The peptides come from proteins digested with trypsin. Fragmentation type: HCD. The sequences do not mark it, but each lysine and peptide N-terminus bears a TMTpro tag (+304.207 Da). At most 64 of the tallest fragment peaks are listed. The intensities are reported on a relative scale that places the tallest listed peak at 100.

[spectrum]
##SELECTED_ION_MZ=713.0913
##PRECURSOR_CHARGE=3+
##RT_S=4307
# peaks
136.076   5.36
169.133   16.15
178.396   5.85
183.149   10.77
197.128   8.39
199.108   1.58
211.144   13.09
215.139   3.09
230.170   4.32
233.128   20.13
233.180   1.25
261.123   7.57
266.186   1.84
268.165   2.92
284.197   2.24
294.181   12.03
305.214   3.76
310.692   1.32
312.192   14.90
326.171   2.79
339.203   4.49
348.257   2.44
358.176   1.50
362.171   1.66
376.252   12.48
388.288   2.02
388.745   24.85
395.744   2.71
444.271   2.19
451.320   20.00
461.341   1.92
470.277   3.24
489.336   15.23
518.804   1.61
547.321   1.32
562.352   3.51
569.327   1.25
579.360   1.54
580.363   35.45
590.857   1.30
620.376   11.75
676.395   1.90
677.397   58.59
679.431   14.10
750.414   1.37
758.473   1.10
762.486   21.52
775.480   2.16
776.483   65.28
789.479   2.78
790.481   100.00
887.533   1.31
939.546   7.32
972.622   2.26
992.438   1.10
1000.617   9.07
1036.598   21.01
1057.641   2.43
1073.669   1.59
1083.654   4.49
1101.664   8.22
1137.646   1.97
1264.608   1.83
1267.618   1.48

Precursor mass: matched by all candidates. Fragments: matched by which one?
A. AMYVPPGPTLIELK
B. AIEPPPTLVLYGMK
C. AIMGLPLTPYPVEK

C fits best. Matching b and y ions: 2 for A, 3 for B and 19 for C.

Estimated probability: 0.99
What each peak is: {"451.320": "y1", "580.363": "y2", "679.431": "y3", "776.483": "y4", "388.745": "y4^2", "939.546": "y5", "470.277": "y5^2", "1036.598": "y6", "518.804": "y6^2", "1137.646": "y7", "569.327": "y7^2", "376.252": "b1", "489.336": "b2", "620.376": "b3", "677.397": "b4", "790.481": "b5", "887.533": "b6", "1000.617": "b7", "1101.664": "b8", "562.352": "y2-H2O", "758.473": "y4-H2O", "1083.654": "b8-H2O", "348.257": "a1", "461.341": "a2", "762.486": "a5", "972.622": "a7", "1073.669": "a8", "169.133": "int(PV-CO)", "183.149": "int(LP-CO)", "197.128": "int(PV)", "199.108": "int(TP)", "211.144": "int(LP)", "215.139": "int(LT)", "233.128": "int(PY-CO)", "261.123": "int(PY)", "268.165": "int(GLP)", "294.181": "int(PLT-H2O)", "312.192": "int(PLT)", "326.171": "int(PVE)", "358.176": "int(PYP)", "362.171": "int(TPY)", "136.076": "Y immonium", "305.214": "whole tag"}